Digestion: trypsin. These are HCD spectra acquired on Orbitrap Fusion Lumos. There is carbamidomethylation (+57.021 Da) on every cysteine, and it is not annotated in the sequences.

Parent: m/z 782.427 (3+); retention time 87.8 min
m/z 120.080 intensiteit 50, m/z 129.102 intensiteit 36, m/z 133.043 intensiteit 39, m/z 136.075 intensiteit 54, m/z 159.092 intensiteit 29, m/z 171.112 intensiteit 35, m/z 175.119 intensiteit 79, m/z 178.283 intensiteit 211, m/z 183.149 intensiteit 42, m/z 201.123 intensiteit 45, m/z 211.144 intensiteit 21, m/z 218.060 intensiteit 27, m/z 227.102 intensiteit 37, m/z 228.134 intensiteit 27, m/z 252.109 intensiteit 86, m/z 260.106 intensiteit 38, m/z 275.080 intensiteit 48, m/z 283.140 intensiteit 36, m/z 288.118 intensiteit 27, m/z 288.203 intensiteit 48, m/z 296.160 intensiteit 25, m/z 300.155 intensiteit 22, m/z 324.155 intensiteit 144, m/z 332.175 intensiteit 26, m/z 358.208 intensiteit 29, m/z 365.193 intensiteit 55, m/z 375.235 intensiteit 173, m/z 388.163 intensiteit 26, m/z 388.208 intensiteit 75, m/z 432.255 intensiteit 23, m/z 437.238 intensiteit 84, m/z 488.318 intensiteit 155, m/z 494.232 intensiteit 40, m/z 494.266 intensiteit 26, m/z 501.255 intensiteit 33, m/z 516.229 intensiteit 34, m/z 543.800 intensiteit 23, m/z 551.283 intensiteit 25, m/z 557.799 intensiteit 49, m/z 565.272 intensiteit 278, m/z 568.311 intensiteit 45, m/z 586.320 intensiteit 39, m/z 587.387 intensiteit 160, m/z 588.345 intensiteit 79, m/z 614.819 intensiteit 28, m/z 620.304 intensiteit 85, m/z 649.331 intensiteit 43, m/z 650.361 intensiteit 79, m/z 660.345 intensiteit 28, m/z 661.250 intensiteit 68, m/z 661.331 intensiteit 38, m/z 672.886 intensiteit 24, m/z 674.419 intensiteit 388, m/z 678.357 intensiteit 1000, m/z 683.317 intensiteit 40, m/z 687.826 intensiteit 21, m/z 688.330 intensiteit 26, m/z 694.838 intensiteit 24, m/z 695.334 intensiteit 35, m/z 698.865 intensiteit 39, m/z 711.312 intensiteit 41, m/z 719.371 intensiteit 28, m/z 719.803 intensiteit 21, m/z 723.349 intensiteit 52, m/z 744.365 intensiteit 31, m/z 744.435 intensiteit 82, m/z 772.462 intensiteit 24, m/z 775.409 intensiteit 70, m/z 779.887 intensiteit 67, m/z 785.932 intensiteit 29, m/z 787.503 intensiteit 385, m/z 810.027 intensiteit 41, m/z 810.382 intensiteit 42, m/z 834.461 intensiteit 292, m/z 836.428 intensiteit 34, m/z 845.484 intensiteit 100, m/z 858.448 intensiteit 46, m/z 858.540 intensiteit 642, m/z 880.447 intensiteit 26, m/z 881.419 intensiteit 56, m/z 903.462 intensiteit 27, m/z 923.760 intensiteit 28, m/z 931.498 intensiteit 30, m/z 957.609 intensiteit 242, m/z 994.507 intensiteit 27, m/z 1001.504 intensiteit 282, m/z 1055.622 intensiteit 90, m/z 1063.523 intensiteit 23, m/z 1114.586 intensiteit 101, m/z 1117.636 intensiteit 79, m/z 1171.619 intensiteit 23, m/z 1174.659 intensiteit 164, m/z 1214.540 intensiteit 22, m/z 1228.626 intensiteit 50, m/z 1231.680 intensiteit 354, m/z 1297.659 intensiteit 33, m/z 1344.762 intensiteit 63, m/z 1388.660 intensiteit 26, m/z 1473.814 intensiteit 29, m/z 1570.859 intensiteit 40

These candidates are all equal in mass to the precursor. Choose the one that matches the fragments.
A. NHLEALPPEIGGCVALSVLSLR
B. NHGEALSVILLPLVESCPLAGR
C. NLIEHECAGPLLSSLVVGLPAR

Candidate A. Series b and y, matched ions: 38 for A, 3 for B and 2 for C.

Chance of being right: 99%
Peak labels:
175.119	y1+
288.203	y2+
375.235	y3+
488.318	y4+
587.387	y5+
674.419	y6+
787.503	y7+
858.540	y8+
957.609	y9+
1117.636	y10+
1174.659	y11+
1231.680	y12+
1344.762	y13+
672.886	y13++
1473.814	y14+
1570.859	y15+
785.932	y15++
834.461	y16++
252.109	b2+
365.193	b3+
494.232	b4+
565.272	b5+
283.140	b5++
678.357	b6+
775.409	b7+
388.208	b7++
1001.504	b9+
501.255	b9++
1114.586	b10+
557.799	b10++
1171.619	b11+
1228.626	b12+
614.819	b12++
1388.660	b13+
694.838	b13++
744.365	b14++
779.887	b15++
836.428	b16++
358.208	y3-NH3+
660.345	b6-H2O+
661.331	b6-NH3+
650.361	a6+
171.112	internal-IG
183.149	internal-LP-CO
201.123	internal-LS
211.144	internal-LP
218.060	internal-GC
227.102	internal-PE
228.134	internal-IGG
260.106	internal-CV
275.080	internal-GGC
300.155	internal-EIG
324.155	internal-PPE
388.163	internal-IGGC
437.238	internal-LPPE
551.283	internal-PPEIGG
133.043	immonium C(cam)
695.334	b13++ isotope